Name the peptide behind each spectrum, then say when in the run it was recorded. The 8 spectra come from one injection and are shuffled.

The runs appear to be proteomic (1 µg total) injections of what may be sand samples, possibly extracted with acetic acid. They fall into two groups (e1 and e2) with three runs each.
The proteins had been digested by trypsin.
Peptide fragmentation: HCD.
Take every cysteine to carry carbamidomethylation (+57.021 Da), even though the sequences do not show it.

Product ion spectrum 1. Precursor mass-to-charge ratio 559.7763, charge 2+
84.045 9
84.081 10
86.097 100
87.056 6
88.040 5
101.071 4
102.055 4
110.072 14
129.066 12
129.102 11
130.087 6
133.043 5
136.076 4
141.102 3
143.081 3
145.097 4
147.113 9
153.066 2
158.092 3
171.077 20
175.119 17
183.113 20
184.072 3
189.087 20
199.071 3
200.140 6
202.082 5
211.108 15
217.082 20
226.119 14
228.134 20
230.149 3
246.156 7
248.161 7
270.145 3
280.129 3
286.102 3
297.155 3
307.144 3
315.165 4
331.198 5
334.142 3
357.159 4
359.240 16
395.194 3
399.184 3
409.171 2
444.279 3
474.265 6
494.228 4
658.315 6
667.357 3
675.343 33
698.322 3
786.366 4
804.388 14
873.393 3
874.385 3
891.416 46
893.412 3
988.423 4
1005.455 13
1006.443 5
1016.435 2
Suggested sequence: LNSENSDLAR
Probability: 0.99
Explained peaks: 86.097 Imm-L/I, 891.416 y8, 675.343 y6, 228.134 b2, 189.087 SE-28 internal, 217.082 SE internal, 175.119 y1, 359.240 y3, 211.108 b2-17, 804.388 y7, 1005.455 y9, 84.045 Imm-E-18, 246.156 y2, 474.265 y4, 87.056 Imm-N, 200.140 a2, 658.315 y6-17, 202.082 NS internal, 88.040 Imm-D, 102.055 Imm-E, 494.228 y9-18^2+, 315.165 b3, 786.366 y7-18, 988.423 y9-17, 873.393 b8, 297.155 b3-18, 158.092 y1-17, 184.072 NS-18 internal, 199.071 SE-18 internal, 874.385 y8-17
Recorded at 12.5 min

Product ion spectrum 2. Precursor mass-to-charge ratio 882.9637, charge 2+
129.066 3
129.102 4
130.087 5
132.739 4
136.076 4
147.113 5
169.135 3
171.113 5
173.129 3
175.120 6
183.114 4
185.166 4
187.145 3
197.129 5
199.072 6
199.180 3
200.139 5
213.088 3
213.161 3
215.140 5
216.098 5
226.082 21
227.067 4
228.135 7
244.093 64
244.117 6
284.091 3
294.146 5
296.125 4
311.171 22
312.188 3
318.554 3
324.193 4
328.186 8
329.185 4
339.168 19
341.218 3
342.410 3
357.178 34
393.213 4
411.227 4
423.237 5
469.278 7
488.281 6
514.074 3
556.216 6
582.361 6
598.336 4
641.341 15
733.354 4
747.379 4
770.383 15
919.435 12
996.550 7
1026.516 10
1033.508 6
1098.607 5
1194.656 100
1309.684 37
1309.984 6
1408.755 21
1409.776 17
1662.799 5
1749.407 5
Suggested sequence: ENIVDPTLIEAFFTR
Probability: 0.99
Explained peaks: 1194.656 y10, 244.093 b2, 1309.684 y11, 357.178 b3, 1408.755 y12, 226.082 b2-18, 339.168 b3-18, 770.383 y6, 641.341 y5, 328.186 IVD internal, 228.135 NI internal, 996.550 y8, 175.120 y1, 215.140 TL internal, 216.098 a2, 423.237 y3, 200.139 NI-28 internal, 197.129 TL-18 internal, 185.166 IV-28 internal, 227.067 b2-17, 329.185 a3, 213.088 DP internal, 187.145 TL-28 internal, 213.161 IV internal
Recorded at 90.6 min

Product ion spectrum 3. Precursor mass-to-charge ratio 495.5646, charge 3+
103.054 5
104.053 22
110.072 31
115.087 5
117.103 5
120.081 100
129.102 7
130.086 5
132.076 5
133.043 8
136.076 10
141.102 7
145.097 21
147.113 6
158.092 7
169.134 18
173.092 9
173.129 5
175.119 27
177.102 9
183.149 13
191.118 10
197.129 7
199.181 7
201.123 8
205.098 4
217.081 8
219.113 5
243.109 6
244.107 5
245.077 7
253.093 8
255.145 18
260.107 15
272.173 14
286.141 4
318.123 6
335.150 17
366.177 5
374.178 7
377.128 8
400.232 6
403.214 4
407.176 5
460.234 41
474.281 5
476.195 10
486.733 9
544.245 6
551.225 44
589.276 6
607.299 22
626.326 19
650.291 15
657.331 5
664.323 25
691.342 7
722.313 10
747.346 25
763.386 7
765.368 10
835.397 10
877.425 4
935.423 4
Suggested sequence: FANQAGMTGFGMPR
Probability: 0.99
Explained peaks: 120.081 Imm-F, 460.234 y4, 175.119 y1, 747.346 y7-18, 664.323 y6, 607.299 y5, 104.053 Imm-M, 255.145 y2-17, 260.107 AGM internal, 272.173 y2, 765.368 y7, 191.118 a2, 177.102 GF-28 internal, 158.092 y1-17, 374.178 y7-18^2+, 589.276 b6, 243.109 NQ internal, 219.113 b2, 205.098 GF internal, 935.423 y9-18, 403.214 y3
Recorded at 44.0 min

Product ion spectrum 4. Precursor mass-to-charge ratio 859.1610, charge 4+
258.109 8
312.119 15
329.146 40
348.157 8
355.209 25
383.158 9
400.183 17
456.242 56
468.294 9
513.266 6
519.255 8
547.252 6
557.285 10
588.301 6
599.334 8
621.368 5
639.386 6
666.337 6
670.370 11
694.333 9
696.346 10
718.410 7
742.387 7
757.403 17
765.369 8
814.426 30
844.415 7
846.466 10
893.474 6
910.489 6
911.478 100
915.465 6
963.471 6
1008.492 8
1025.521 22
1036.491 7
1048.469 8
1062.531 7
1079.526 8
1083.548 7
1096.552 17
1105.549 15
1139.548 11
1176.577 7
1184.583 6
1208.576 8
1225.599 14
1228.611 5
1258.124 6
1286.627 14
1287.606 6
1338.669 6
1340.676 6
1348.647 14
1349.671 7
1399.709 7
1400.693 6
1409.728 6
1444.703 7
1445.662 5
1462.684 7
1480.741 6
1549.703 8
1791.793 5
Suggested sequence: AQEAFSNGDFDTALTHFTAAIEANPGSAMLHAK
Probability: 0.98
Explained peaks: 911.478 y9, 456.242 y9^2+, 329.146 b3, 814.426 y8, 355.209 y3, 1025.521 y10, 757.403 y7, 1096.552 y11, 400.183 b4, 312.119 b3-17, 1225.599 y12, 670.370 y6, 468.294 y4, 383.158 b4-17, 599.334 y5, 1048.469 b20^2+, 1008.492 y10-17, 519.255 a5, 348.157 EAF internal, 1079.526 y11-17, 1208.576 y12-17, 258.109 QE internal, 547.252 b5, 893.474 y9-18, 513.266 y10^2+, 1409.728 y14
Recorded at 79.0 min

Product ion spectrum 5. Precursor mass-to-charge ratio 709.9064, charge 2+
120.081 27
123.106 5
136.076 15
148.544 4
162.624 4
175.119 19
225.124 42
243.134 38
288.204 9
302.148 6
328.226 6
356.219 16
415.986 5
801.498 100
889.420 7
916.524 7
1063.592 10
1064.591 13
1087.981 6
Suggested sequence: [+42.0106]-SLLFDPGFVILR
Probability: 0.99
Explained peaks: 801.498 y7, 225.124 b2-18, 243.134 b2, 120.081 Imm-F, 175.119 y1, 356.219 b3, 1064.591 y9 iso1, 1063.592 y9, 288.204 y2, 916.524 y8, 328.226 a3, 302.148 PGF internal
Recorded at 98.3 min

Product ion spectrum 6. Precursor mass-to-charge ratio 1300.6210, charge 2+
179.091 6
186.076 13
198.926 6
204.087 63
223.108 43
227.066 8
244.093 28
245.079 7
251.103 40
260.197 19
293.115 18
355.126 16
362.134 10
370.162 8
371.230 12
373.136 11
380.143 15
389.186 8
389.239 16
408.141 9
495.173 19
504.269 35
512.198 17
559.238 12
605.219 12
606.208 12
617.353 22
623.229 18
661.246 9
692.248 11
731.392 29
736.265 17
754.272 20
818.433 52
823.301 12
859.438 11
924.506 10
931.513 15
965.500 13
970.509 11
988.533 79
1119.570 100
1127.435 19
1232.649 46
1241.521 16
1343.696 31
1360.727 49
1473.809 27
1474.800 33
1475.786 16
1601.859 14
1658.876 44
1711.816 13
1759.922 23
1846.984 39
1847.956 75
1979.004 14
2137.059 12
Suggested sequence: SYEDQMSTGQIQIMGLSNLDELK
Probability: 0.99
Explained peaks: 1119.570 y10, 988.533 y9, 818.433 y7, 1360.727 y12, 1232.649 y11, 1658.876 y15, 223.108 a2, 251.103 b2, 1846.984 y17, 504.269 y4, 1474.800 y13 iso1, 1343.696 y12-17, 731.392 y6, 244.093 DQ internal, 1473.809 y13, 1759.922 y16, 617.353 y5, 754.272 b6, 495.173 b4, 1127.435 b10, 260.197 y2, 293.115 YE internal, 623.229 b5, 736.265 b6-18, 389.239 y3, 355.126 EDQ-18 internal, 380.143 b3, 931.513 y8, 1601.859 y14, 606.208 b5-17, 605.219 b5-18, 371.230 y3-18, 823.301 b7-18, 970.509 y9-18, 373.136 EDQ internal, 362.134 b3-18, 408.141 YED internal, 227.066 ED-18 internal, 389.186 MGLS internal, 245.079 ED internal
Recorded at 72.8 min

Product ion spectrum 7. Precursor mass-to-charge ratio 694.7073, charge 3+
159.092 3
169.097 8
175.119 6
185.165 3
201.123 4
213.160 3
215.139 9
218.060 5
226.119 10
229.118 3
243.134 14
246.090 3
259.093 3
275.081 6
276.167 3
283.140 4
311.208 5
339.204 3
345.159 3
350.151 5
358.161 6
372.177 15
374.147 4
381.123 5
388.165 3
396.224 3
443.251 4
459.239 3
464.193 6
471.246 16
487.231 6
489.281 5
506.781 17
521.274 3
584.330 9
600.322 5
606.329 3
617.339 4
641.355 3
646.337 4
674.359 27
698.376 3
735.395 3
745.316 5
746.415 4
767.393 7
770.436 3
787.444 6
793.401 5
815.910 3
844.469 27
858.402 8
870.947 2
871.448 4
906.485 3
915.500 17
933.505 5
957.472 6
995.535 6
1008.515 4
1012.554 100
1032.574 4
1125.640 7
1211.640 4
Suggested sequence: IEEVIGGCVLPAGLGQNVTR
Probability: 0.99
Explained peaks: 1012.554 y10, 674.359 y6, 844.469 y8, 915.500 y9, 506.781 y10^2+, 471.246 b4, 372.177 b3, 243.134 b2, 226.119 PAG internal, 215.139 a2, 584.330 b5, 169.097 PA internal, 858.402 b8, 1125.640 y11, 995.535 y10-17, 175.119 y1, 787.444 y7, 957.472 b9, 275.081 GGC internal, 358.161 EEV internal, 489.281 y4, 218.060 GC internal, 443.251 a4, 201.123 VT internal, 617.339 y5, 259.093 EE internal, 339.204 LPAG internal, 229.118 EV internal, 396.224 PAGLG internal, 276.167 y2, 388.165 IGGC internal, 641.355 b6, 698.376 b7, 213.160 VI internal, 185.165 VI-28 internal
Recorded at 57.5 min

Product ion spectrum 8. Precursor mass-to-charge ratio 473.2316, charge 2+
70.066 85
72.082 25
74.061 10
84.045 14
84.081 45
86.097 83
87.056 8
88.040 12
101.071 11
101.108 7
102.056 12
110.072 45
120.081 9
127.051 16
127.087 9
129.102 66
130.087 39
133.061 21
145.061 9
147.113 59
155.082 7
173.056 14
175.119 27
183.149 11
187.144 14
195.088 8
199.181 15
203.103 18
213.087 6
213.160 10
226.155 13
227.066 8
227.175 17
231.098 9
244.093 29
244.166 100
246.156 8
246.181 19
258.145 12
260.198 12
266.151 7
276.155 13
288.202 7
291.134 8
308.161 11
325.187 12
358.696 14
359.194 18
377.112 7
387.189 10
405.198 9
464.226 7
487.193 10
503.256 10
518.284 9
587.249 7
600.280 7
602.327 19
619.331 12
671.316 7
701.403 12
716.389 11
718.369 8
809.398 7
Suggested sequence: GDGPTIEEK
Probability: 0.99
Explained peaks: 70.066 Imm-P, 86.097 Imm-L/I, 129.102 y1-18, 147.113 y1, 84.081 Imm-K-17, 130.087 y1-17, 358.696 y6^2+, 84.045 Imm-E-18, 173.056 b2, 276.155 y2, 102.056 Imm-E, 258.145 y2-18, 619.331 y5, 88.040 Imm-D, 716.389 y6, 74.061 Imm-T, 387.189 y3-18, 145.061 a2, 518.284 y4, 405.198 y3, 101.108 Imm-K, 464.226 prec-18^2+
Recorded at 11.9 min